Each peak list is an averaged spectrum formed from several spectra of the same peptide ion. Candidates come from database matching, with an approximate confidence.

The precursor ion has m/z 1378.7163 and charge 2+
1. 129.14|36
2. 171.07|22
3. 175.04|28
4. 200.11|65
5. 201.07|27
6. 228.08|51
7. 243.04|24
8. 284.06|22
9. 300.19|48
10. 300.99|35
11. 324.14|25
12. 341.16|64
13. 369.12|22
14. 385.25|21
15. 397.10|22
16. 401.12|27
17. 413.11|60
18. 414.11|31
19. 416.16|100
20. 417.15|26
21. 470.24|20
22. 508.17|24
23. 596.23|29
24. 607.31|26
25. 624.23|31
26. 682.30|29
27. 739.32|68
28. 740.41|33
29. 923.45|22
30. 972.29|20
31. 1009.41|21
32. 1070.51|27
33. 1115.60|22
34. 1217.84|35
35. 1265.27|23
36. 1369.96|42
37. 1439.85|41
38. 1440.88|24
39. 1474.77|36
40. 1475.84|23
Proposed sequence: NLLNGEVSDLQVSGLFFAIGHEPATK - probable
Modifications: none
Chemical formula: C124H194N32O39
Matched intensity: 49%
Backbone bonds with an ion: 8 of 25
Peak identities: 129.14 = y1-H2O | 200.11 = a2 | 228.08 = b2 | 324.14 = b3-NH3 | 341.16 = b3 | 416.16 = y4 | 417.15 = y4 iso1 | 624.23 = b6-NH3 | 682.30 = y6 | 739.32 = y7 | 923.45 = y9 | 1070.51 = y10 | 1265.27 = y24 2+ | 1369.96 = precursor-H2O 2+ | 1474.77 = y14 | 1475.84 = y14 iso1

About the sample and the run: The material is from Zea mays. Fragment ions were generated by HCD. Low-resolution MS/MS; allow 0.5 m/z on fragment masses.